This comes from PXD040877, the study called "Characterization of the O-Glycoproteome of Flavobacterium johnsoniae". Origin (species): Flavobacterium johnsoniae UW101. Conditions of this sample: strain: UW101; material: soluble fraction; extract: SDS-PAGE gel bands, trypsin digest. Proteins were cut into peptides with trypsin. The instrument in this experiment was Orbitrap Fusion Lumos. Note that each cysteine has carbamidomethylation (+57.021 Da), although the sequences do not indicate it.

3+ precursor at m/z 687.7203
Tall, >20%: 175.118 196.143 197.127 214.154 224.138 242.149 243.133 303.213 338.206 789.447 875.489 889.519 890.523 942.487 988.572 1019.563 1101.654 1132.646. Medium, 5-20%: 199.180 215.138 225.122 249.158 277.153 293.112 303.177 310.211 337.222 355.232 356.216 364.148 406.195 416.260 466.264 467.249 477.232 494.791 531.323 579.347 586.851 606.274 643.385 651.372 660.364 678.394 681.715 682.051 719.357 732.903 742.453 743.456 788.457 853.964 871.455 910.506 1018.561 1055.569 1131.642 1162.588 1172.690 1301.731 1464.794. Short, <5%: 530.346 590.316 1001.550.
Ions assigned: 175.118 y1 | 214.154 a2 | 215.138 internal LE-28 | 224.138 b2-18 | 225.122 b2-17 | 242.149 b2 | 243.133 internal LE | 249.158 internal LY-28 | 277.153 internal LY | 293.112 internal YE | 303.213 y2 | 337.222 b3-18 | 338.206 b3-17 | 355.232 b3 | 356.216 internal LLE | 364.148 internal YEA | 406.195 internal ELY | 466.264 b4-18 | 467.249 b4-17 | 477.232 internal LYEA | 494.791 y8(2+) | 531.323 y4 | 579.347 b5-18 | 586.851 y10(2+) | 651.372 y11(2+) | 660.364 y5 | 681.715 precursor-18(3+) | 682.051 precursor-17(3+) | 732.903 y12(2+) | 788.457 y6 | 789.447 y13(2+) | 853.964 y14(2+) | 871.455 b7-18 | 875.489 y7 | 910.506 y15(2+) | 942.487 b8-18 | 988.572 y8 | 1055.569 b9-18 | 1101.654 y9 | 1172.690 y10 | 1301.731 y11 | 1464.794 y12
Potential peptides:
  QLLELYEAILSKELDKR [almost certain]
Molecular formula: C93H157N23O29
Explained intensity: 67%
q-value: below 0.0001
Protein: NUDIX hydrolase (Fjoh_1117, A5FKX3)
Location: 164-180
Species: Flavobacterium johnsoniae
Observed mass: 2060.139 Da